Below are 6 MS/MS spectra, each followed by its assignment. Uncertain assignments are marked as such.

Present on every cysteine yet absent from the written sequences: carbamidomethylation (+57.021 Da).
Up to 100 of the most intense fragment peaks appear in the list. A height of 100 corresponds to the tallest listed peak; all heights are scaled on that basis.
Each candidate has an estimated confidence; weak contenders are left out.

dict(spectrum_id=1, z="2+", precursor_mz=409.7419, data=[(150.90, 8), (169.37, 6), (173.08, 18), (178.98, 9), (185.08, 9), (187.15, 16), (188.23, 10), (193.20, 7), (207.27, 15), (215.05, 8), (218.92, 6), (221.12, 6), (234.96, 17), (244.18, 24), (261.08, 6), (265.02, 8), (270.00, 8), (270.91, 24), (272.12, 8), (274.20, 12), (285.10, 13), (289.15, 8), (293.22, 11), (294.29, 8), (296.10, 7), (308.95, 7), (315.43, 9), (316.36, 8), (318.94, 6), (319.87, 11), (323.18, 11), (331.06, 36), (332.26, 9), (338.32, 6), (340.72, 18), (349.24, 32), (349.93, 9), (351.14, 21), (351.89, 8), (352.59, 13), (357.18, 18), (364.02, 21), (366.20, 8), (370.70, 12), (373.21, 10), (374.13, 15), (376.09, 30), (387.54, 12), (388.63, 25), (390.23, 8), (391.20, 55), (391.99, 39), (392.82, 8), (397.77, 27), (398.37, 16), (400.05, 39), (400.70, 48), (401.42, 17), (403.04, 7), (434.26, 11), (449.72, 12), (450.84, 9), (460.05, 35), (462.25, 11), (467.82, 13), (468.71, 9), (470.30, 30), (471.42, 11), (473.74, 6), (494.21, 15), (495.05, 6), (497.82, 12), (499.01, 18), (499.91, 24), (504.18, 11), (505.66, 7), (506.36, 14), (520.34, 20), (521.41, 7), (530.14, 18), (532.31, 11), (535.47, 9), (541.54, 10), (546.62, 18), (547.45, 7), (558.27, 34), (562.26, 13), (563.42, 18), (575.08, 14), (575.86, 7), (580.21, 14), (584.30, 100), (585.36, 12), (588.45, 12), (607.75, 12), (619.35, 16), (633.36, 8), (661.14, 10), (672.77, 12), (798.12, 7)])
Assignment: SFNIIPK (prob. 0.85)
Monoisotopic mass: 817.4698 Da; Precursor mass error: -0.7 ppm; Observed mass: 817.469 Da
Peak labels: y2 at 244.18 | b3-H2O at 331.06 | b3 at 349.24 | y3 at 357.18 | parent-H2O^2 at 400.70 | b4 at 462.25 | y4 at 470.30 | y4 iso1 at 471.42 | b5-NH3 at 558.27 | y5 at 584.30 | y5 iso1 at 585.36

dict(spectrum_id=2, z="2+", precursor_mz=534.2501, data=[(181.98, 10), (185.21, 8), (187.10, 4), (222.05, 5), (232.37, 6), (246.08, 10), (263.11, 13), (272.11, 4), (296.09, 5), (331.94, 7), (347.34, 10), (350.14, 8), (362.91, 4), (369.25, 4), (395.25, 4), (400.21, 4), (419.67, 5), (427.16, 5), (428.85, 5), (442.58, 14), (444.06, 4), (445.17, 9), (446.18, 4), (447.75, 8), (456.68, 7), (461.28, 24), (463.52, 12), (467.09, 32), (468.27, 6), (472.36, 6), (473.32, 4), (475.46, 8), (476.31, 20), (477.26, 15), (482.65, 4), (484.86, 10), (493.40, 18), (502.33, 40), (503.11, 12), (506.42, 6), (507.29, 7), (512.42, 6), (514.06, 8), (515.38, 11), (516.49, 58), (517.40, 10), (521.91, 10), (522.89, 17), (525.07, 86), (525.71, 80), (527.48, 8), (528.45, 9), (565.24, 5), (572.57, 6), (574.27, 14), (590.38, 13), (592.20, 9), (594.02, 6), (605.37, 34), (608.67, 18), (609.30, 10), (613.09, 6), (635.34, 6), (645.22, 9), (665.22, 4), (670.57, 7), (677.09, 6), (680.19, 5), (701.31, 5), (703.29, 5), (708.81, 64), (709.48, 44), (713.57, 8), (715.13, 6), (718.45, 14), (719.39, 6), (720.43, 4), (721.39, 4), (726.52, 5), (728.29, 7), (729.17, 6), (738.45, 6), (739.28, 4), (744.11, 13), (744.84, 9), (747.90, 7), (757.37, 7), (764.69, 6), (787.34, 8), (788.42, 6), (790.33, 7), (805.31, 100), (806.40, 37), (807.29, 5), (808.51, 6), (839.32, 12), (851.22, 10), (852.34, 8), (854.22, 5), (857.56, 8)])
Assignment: DM[+15.9949]SLEESLK (prob. 0.90)
Monoisotopic mass: 1066.4852 Da; Precursor mass error: +0.4 ppm; Observed mass: 1066.486 Da
Peak labels: b2 at 263.11 | y3 at 347.34 | b3 at 350.14 | b4-H2O at 445.17 | y4 at 476.31 | parent-H2O^2 at 525.07 | b5-H2O at 574.27 | b5 at 592.20 | y5 at 605.37 | b6-H2O at 703.29 | y6 at 718.45 | y6 iso1 at 719.39 | b6 at 721.39 | b7-H2O at 790.33 | y7 at 805.31 | y7 iso1 at 806.40

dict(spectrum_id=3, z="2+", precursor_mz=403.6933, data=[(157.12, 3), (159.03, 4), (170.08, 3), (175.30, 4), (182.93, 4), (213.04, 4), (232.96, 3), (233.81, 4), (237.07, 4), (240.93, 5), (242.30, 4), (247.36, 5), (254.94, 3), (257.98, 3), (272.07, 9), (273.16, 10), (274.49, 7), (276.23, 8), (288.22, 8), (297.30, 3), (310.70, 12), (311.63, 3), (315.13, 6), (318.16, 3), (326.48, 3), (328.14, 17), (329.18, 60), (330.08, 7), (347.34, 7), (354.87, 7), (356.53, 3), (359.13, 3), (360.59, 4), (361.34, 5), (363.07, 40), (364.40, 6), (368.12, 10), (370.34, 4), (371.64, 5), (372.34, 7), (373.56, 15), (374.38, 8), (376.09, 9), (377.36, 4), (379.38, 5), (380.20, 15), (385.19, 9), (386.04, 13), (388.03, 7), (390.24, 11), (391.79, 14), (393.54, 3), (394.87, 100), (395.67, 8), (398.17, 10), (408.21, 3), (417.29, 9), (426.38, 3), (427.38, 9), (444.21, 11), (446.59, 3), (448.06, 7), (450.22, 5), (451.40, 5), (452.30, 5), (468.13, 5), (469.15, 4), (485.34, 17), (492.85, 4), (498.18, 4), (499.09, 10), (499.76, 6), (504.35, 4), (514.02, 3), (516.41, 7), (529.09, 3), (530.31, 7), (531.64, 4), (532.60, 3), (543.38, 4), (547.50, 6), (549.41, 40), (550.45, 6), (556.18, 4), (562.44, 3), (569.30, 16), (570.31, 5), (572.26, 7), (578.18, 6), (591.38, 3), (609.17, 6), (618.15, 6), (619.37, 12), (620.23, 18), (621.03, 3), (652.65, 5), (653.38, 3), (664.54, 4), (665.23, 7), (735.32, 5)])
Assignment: ADAWSTR (prob. 0.85)
Monoisotopic mass: 805.3719 Da; Precursor mass error: +0.2 ppm; Observed mass: 805.372 Da
Peak labels: y2 at 276.23 | y5^2 at 310.70 | y3 at 363.07 | y6^2 at 368.12 | parent-H2O^2 at 394.87 | b4 at 444.21 | y4 at 549.41 | y4 iso1 at 550.45 | y5 at 620.23 | y5 iso1 at 621.03 | y6 at 735.32

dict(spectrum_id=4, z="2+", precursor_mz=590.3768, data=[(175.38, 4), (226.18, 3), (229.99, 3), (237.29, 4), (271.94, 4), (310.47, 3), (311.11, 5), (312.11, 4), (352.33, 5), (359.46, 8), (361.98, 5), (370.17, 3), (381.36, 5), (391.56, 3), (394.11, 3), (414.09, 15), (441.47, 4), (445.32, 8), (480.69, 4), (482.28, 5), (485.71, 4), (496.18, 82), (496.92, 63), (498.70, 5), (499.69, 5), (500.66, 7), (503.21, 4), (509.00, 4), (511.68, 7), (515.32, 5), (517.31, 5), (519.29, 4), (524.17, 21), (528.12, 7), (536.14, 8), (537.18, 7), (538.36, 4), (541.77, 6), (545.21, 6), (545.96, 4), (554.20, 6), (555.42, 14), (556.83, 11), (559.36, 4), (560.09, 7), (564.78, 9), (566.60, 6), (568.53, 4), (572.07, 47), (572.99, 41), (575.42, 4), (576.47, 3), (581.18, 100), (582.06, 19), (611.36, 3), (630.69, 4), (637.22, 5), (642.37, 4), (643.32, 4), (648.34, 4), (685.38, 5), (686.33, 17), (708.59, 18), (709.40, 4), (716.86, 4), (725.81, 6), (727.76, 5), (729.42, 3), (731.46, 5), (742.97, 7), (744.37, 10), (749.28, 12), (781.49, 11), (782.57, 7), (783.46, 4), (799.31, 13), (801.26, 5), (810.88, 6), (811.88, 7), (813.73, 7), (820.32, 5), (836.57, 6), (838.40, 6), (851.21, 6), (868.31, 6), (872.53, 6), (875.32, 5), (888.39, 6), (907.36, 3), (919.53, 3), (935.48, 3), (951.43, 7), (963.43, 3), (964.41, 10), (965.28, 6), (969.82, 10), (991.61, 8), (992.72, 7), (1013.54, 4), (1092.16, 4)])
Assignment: none found
Observed mass: 1178.739 Da

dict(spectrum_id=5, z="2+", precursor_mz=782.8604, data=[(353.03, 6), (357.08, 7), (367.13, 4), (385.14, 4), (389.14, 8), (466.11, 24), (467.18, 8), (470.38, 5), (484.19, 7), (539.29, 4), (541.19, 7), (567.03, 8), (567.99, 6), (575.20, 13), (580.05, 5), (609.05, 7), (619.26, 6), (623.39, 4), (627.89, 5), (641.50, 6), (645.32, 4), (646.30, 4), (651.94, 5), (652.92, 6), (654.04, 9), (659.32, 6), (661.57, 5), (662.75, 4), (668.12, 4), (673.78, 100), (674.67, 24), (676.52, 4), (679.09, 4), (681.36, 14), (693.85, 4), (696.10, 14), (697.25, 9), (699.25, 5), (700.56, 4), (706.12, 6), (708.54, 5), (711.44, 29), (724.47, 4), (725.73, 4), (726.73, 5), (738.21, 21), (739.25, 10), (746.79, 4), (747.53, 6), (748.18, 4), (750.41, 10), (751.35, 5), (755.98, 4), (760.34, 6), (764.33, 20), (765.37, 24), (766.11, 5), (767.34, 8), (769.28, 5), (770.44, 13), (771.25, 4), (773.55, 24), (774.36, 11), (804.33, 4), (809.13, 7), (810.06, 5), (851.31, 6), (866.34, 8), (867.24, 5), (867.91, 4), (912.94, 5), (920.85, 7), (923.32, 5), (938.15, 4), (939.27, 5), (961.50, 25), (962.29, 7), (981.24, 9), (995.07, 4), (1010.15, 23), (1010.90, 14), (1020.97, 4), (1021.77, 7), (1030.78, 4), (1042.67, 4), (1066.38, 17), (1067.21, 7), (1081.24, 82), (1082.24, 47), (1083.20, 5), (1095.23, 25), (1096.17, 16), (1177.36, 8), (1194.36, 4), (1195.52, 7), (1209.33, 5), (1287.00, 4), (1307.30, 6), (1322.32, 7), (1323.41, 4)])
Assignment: unassigned
Observed mass: 1563.706 Da

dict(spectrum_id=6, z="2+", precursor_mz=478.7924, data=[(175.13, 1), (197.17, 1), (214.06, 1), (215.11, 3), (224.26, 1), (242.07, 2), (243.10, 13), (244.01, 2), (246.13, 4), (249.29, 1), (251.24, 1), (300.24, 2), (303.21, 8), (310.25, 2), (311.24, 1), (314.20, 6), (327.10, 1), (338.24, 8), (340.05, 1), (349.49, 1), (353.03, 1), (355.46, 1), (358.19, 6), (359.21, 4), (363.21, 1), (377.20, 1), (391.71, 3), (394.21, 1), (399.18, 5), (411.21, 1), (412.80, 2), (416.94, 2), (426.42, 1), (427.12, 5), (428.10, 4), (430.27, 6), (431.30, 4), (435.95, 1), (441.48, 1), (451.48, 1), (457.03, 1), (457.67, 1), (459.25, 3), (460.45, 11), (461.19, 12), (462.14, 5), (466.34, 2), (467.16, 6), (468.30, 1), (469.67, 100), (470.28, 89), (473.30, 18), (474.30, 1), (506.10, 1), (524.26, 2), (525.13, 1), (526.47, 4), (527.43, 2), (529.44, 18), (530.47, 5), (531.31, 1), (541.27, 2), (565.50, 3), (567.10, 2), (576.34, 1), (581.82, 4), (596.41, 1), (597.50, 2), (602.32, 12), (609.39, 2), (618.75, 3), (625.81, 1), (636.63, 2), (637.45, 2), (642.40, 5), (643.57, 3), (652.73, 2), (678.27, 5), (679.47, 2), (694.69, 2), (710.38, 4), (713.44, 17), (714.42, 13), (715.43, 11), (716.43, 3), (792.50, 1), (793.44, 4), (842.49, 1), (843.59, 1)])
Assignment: QLLEGLGVK (prob. 0.85)
Monoisotopic mass: 955.5702 Da; Precursor mass error: +0.0 ppm; Observed mass: 955.570 Da
Peak labels: b2 at 242.07 | y2 at 246.13 | y3 at 303.21 | b3-NH3 at 338.24 | y7^2 at 358.19 | y4-NH3 at 399.18 | b4-NH3 at 467.16 | b4-NH3 iso1 at 468.30 | parent-H2O^2 at 469.67 | y5 at 473.30 | y5 iso1 at 474.30 | b5-NH3 at 524.26 | y6 at 602.32 | y7 at 715.43 | y7 iso1 at 716.43 | b8-NH3 at 793.44

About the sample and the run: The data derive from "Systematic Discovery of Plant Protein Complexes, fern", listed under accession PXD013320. The sample is from Ceratopteris richardii. Native protein complexes of fern (Ceratopteris richardii) frond extract were separated by size exclusion chromatography to profile co-fractionating proteins. Runs are consecutive fractions of a single separation, with no treatment comparison. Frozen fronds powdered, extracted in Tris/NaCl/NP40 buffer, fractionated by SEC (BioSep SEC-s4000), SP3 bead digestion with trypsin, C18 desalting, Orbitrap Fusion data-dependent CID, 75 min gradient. The peptides come from proteins digested with trypsin. Mass spectrometer: Orbitrap Fusion. MS2 resolution: low (0.5 m/z tolerance).